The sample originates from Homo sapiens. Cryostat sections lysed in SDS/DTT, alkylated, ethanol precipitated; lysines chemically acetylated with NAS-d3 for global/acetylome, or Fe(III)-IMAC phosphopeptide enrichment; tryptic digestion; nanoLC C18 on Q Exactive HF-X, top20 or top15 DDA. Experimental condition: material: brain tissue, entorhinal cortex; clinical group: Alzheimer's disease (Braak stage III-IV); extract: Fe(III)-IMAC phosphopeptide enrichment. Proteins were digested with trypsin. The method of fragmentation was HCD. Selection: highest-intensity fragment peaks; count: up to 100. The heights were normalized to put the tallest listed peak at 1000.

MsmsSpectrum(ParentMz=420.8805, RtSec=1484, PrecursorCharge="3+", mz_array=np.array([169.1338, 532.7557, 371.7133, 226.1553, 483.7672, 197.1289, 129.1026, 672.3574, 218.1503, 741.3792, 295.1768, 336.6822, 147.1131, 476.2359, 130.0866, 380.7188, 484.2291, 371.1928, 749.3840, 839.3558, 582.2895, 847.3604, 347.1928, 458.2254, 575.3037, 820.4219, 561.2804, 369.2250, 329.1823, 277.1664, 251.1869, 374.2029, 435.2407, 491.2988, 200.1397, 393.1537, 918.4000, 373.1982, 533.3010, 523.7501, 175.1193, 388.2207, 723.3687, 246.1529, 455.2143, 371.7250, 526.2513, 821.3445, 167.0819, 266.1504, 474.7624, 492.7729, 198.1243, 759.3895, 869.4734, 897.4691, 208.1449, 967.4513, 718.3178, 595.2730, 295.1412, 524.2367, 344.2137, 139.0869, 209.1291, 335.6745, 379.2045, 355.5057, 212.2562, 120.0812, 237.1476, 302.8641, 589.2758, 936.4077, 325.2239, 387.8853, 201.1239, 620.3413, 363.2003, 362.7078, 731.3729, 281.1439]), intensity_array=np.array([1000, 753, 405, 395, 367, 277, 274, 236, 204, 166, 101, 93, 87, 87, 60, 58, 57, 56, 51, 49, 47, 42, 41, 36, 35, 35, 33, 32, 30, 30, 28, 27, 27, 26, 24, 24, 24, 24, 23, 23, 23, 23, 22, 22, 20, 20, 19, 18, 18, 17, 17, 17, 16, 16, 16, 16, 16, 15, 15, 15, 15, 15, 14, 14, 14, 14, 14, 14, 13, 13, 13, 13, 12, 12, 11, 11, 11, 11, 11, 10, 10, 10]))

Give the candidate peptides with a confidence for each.
PVPKS[Phospho]PVEEAK (confidence 99%)

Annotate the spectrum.
129.1026 y1-H2O; 130.0866 y1-NH3; 147.1131 y1; 169.1338 a2; 197.1289 b2; 200.1397 y2-H2O; 201.1239 y2-NH3; 218.1503 y2; 226.1553 int(PK); 246.1529 b5-H3PO4++; 295.1412 b5++; 325.2239 int(VPK); 329.1823 y3-H2O; 336.6822 y6++; 344.2137 b7-H3PO4++; 347.1928 y3; 355.5057 y9+++; 371.1928 y7-H3PO4++; 388.2207 precursor-H3PO4+++; 393.1537 int(PKS[Phospho]); 435.2407 y8-H3PO4++; 455.2143 int(PVEE); 458.2254 y4-H2O; 476.2359 y4; 483.7672 y9-H3PO4++; 484.2291 y8++; 491.2988 b5-H3PO4; 523.7501 y9-H2O++; 526.2513 int(PVEEA); 532.7557 y9++; 533.3010 y10-H3PO4++; 561.2804 a5; 575.3037 y5; 582.2895 y10++; 589.2758 b5; 672.3574 y6; 718.3178 int(PKS[Phospho]PVE); 741.3792 y7-H3PO4; 821.3445 y7-H2O; 839.3558 y7; 869.4734 y8-H3PO4; 967.4513 y8